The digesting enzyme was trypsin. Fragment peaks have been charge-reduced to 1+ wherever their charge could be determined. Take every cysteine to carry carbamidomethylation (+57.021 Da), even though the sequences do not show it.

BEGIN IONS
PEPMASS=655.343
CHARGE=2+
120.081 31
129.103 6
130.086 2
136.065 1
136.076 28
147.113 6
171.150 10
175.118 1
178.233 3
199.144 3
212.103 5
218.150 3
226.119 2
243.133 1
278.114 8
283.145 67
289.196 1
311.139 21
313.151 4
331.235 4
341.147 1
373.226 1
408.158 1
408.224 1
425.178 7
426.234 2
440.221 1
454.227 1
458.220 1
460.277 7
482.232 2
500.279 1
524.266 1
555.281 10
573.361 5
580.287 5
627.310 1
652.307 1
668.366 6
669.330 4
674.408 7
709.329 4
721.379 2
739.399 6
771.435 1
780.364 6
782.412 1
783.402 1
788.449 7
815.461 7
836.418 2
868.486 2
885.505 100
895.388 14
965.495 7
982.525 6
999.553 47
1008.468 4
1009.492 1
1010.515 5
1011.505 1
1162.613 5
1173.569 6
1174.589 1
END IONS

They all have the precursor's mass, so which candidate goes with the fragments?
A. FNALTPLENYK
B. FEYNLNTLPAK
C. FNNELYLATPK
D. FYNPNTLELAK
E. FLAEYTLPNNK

D, which is FYNPNTLELAK.

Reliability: almost certain
Explained peaks:
- 885.505: y8
- 283.145: a2
- 999.553: y9
- 120.081: imm F
- 136.076: imm Y
- 311.139: b2
- 555.281: int PNTLE
- 278.114: int YN
- 674.408: y6
- 425.178: b3
- 460.277: y4
- 788.449: y7
- 147.113: y1
- 129.103: y1-18
- 668.366: int PNTLEL
- 982.525: y9-17
- 1162.613: y10
- 212.103: int NP
- 573.361: y5
- 331.235: y3
- 313.151: int PNT
- 218.150: y2
- 130.086: y1-17
- 868.486: y8-17
- 426.234: int PNTL
- 243.133: int LE
- 500.279: y9^2
- 408.158: b3-17